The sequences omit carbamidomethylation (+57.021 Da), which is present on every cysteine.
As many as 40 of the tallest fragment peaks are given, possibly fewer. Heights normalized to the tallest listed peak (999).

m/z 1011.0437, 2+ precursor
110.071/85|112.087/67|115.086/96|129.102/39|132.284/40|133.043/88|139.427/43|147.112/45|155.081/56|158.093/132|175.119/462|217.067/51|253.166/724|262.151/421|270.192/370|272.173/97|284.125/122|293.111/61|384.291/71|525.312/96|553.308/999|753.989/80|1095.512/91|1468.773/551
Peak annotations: y1 +R 175.119, y2 +S 262.151, y14 1468.773, b2 +LR 270.192, b5 +PGE 553.308, y1-NH3 158.093, b2-NH3 253.166, a5 525.312, internal-PG 155.081, internal-PGE 284.125, imm(R-NH3) 112.087
First choice: LRPGEPPTVSGGQQLLESR [0.60]

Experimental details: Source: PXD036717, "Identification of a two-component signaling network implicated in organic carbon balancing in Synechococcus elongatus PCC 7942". In terms of species, the sample is from Synechococcus elongatus PCC 7942 = FACHB-805. Sample details: strain: PCC 7942; material: cells; genotype: sucrose export strain (CscB-SPS); extract: streptavidin-enriched biotinylated proteins; comparison: RpaA-APEX2 bait versus parent strain without fusion. Digestion protease: trypsin. Measured on Q Exactive. Charge deconvolution was applied to those fragments whose charge was readable.